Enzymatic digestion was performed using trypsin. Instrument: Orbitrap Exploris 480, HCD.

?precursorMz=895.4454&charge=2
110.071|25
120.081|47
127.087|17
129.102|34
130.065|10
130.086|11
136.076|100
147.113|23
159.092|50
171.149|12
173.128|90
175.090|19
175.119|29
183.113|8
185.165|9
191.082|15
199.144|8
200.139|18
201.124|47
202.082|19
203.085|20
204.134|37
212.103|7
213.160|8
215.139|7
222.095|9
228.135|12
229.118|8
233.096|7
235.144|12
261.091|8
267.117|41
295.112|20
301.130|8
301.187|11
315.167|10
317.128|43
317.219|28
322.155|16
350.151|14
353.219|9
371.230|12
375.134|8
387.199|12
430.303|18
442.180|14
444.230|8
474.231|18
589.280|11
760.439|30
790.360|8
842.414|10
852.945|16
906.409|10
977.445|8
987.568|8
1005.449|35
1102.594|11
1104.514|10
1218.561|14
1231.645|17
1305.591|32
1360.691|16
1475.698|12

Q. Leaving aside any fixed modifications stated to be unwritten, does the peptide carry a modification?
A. Yes. Reportable: carbamidomethylation on C11.

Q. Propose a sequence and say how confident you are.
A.
- AMNLEEDNIGC(cam)IILGK 99%

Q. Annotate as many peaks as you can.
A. 129.102 = y1-H2O, 130.086 = y1-NH3, 147.113 = y1, 175.090 = a2, 203.085 = b2, 204.134 = y2, 317.128 = b3, 317.219 = y3, 430.303 = y4, 444.230 = internal IGC(cam)I, 760.439 = y7, 987.568 = y9, 1102.594 = y10, 1231.645 = y11, 1360.691 = y12

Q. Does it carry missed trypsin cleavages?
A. None.

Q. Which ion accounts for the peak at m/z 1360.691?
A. mz=1360.691; ion=y12; description=the last 12 residues (EEDNIGCIILGK), charge 1+

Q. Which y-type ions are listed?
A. y1, y2, y3, y4, y7, y9, y10, y11 and y12.